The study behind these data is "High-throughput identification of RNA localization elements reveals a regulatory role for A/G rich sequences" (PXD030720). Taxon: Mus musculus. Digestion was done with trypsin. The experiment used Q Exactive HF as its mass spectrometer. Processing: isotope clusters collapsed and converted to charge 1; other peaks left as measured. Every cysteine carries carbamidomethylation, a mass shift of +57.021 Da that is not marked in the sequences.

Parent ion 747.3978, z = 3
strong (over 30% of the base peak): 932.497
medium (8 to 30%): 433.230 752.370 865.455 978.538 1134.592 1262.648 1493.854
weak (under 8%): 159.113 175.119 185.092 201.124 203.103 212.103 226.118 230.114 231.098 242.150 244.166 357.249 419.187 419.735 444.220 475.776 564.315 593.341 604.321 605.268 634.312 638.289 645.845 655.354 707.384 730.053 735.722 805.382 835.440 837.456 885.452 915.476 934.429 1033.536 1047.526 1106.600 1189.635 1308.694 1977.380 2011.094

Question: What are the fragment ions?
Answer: {"175.119": "y1 +R", "593.341": "y5", "707.384": "y6 +N", "835.440": "y7 +Q", "932.497": "y8 +P", "1033.536": "y9 +T", "1134.592": "y10 +T", "1262.648": "y11 +Q", "231.098": "b2 +TE", "444.220": "b4 +GR", "752.370": "b7 +PPN", "865.455": "b8 +I", "433.230": "b8^2", "978.538": "b9 +L", "1106.600": "b10 +Q", "604.321": "b11^2 +T", "1308.694": "b12 +T", "915.476": "y8-NH3", "1189.635": "b11-H2O", "645.845": "b12-H2O^2", "203.103": "a2", "837.456": "a8", "212.103": "int PN", "226.118": "int PQ", "230.114": "int QT", "242.150": "int LQ"}

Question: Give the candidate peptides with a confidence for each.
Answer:
- TEGRPPNILQTTPQNTGFLR (confidence 99%)

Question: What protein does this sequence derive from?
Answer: SWI/SNF-related matrix-associated actin-dependent regulator of chromatin subfamily A-like protein 1 (Smarcal1, Q8BJL0), residues 185 to 204.

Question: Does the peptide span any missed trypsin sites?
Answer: It has none.